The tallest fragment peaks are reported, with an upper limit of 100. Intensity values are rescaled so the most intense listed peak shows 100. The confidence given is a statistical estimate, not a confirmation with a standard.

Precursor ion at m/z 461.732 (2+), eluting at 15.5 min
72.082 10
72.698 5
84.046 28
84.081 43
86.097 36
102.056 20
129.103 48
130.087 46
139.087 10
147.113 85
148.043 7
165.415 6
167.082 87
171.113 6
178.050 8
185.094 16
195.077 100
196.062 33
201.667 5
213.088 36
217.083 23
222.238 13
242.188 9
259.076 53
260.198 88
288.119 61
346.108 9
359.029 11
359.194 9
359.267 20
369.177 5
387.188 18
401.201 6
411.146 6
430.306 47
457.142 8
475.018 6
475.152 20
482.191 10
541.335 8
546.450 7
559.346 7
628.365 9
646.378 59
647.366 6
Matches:
1. EM(ox)SEAVLK - near certain
Modified residues: oxidation on M2 | Formula: C38H67N9O15S | Monoisotopic mass: 921.4477 Da | Explained intensity: 69% | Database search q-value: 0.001 | Neutral mass: 921.449 Da | Residues the ladder does not order: E1-M2
Interpreted peaks:
* 147.11 = y_1
* 260.20 = y_2
* 359.27 = y_3
* 430.31 = y_4
* 559.35 = y_5
* 646.38 = y_6
* 129.10 = y_1-H2O
* 130.09 = y_1-NH3
* 242.19 = y_2-H2O
* 541.34 = y_5-H2O
* 628.37 = y_6-H2O
* 213.09 = b_2-CH4SO
* 259.08 = b_2-H2O
* 346.11 = b_3-H2O
* 475.15 = b_4-H2O
* 102.06 = a_1
* 171.11 = int AV
* 217.08 = int SE
* 288.12 = int SEA
* 387.19 = int SEAV
* 72.08 = imm. V
* 84.05 = imm. E-H2O
* 84.08 = imm. K-NH3
* 86.10 = imm. L/I

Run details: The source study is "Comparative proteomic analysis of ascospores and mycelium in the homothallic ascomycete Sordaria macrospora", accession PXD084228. The sample derives from Sordaria macrospora. Sample conditions: genotype: wild type; medium: SWG medium. Proteins were subjected to digestion with trypsin. MS/MS on Q Exactive HF, fragmentation by HCD.